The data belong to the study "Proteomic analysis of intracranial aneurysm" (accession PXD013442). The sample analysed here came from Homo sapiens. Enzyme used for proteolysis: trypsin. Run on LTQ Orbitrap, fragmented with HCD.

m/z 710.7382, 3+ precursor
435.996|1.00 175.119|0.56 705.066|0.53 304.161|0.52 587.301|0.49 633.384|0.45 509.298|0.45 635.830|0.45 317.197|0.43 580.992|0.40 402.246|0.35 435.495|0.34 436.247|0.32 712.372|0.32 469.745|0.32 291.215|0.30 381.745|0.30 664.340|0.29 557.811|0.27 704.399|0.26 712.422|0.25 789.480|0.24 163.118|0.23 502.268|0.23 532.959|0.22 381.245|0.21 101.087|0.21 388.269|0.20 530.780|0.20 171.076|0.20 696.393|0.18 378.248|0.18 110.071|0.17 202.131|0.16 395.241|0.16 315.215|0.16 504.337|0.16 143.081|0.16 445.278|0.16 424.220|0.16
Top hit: [iTRAQ4plex]-TK[iTRAQ4plex]DGVVEITGK[iTRAQ4plex]HEER
Assignment confidence: 90%
Modifications: an iTRAQ 4-plex tag on the N-terminus, an iTRAQ 4-plex tag on K2 and an iTRAQ 4-plex tag on K11; Precursor mass error: +5.7 ppm; Residues the ladder does not order: T1-D3, G4-V5, V6-E7, I8-E13
Fragment annotation: y(1) 175.119 | parent-NH3+++ 705.066 | y(2) 304.161 | b(3) 633.384 | b(7)++ 509.298 | b(3)++ 317.197 | b(5) 789.480 | immonium H 110.071 | b(5)++ 395.241